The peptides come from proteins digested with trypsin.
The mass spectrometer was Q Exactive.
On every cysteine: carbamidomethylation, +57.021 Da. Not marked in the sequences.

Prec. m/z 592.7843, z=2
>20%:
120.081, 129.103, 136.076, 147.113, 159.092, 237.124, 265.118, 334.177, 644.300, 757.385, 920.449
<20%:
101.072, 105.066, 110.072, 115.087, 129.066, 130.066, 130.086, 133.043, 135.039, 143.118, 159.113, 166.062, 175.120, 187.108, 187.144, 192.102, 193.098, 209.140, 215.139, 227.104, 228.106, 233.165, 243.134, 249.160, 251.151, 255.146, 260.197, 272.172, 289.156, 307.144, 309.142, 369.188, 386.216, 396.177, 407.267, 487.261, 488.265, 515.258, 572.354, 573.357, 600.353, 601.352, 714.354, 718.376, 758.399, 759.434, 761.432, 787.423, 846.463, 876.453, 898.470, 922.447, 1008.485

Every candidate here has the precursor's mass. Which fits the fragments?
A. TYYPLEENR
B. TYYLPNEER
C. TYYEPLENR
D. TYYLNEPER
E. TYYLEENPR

E, peptide TYYLEENPR. Counting the matched b and y ions gives 4 for A, 5 for B, 4 for C, 5 for D and 8 for E.

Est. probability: 99%
Matched peaks: y1 175.120; y2 272.172; y3 386.216; y4 515.258; y5 644.300; y6 757.385; y7 920.449; b2 265.118; y2-NH3 255.146; y3-NH3 369.188; a2 237.124; int(LE-CO) 215.139; int(LE) 243.134; imm Y 136.076